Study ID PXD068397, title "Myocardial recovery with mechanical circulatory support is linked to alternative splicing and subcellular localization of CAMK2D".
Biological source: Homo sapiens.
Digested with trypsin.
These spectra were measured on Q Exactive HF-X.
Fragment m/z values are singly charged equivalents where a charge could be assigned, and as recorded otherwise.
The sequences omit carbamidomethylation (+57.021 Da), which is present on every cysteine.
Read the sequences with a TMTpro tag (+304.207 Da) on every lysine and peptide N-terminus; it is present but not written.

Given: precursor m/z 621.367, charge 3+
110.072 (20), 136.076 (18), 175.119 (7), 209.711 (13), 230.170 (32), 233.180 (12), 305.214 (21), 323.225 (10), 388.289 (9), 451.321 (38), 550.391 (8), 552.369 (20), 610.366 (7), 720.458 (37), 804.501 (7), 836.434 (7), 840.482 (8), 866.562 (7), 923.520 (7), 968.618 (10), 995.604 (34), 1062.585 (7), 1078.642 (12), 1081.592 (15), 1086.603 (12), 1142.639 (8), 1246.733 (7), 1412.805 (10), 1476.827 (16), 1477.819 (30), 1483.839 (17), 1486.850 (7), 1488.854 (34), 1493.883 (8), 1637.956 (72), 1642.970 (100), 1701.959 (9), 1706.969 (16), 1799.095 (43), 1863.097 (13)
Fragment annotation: 451.32 is y1, 552.37 is y2, 720.46 is y4, 866.56 is b2, 995.60 is b3, 1142.64 is b4, 1078.64 is b4-CH4SO, 1246.73 is b6-CH4SO, 305.21 is cleaved tag
First choice: KEEM[Oxidation]PATK - 0.99
Mods: oxidation on M4
Molecular formula: C63[13C]21H143N13[15N]6O24S
Calculated mass: 1861.0801 Da
Intensity explained: 24%
Bonds covered: 5 of 7
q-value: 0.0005
Source protein: Nuclear pore complex protein Nup153 (NUP153, P49790)
Position in protein: 1072-1079
Stretches of unproven order: K1-E2, P5-A6